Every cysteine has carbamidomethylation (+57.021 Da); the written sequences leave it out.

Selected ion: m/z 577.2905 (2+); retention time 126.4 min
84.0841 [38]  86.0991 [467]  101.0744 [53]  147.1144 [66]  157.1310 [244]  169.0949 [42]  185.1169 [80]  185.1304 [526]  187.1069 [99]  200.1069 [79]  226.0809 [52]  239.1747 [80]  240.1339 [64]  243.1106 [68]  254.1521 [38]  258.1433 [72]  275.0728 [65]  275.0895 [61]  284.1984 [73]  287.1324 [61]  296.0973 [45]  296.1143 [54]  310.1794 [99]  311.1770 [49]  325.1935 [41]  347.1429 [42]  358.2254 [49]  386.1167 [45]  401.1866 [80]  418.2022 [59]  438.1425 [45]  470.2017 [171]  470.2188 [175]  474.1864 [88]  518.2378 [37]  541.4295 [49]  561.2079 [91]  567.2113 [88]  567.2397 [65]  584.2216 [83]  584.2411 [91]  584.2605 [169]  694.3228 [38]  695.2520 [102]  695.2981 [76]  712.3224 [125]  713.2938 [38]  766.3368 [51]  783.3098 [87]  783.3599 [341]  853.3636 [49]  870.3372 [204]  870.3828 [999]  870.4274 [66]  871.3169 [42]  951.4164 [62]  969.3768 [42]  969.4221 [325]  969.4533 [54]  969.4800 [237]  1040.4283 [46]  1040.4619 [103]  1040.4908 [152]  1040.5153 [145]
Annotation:
| m/z | ion |
|---|---|
| 147.1144 | y1 +K |
| 310.1794 | y2 +Y |
| 470.2017 | y3 +C |
| 584.2605 | y4 +N |
| 712.3224 | y5 +Q |
| 783.3599 | y6 +A |
| 870.3828 | y7 +S |
| 969.4533 | y8 +V |
| 1040.4908 | y9 +A |
| 185.1304 | b2 +IA |
| 284.1984 | b3 +V |
| 695.2981 | y5-NH3 |
| 766.3368 | y6-NH3 |
| 853.3636 | y7-NH3 |
| 157.1310 | a2 |
| 169.0949 | VS-H2O internal |
| 187.1069 | VS internal |
| 200.1069 | AQ internal |
| 240.1339 | AVS-H2O internal |
| 243.1106 | QN internal |
| 258.1433 | AVS internal |
| 287.1324 | SAQ internal |
| 401.1866 | SAQN internal |
| 438.1425 | NCY internal |
| 474.1864 | AQNC internal |
| 84.0841 | immonium K-NH3 |
| 86.0991 | immonium L/I |
| 101.0744 | immonium Q |
| 311.1770 | y2 M+1 |
Best hit: IAVSAQNCYK
Assignment confidence: confident
Molecular formula: C49H80N14O16S
Calculated mass: 1152.5597 Da
Precursor mass error: +5.8 ppm
Measured neutral mass: 1152.566 Da
Residues the ladder does not order: none

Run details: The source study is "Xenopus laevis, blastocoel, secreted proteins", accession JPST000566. Biological source: Xenopus laevis. Proteins were subjected to digestion with trypsin.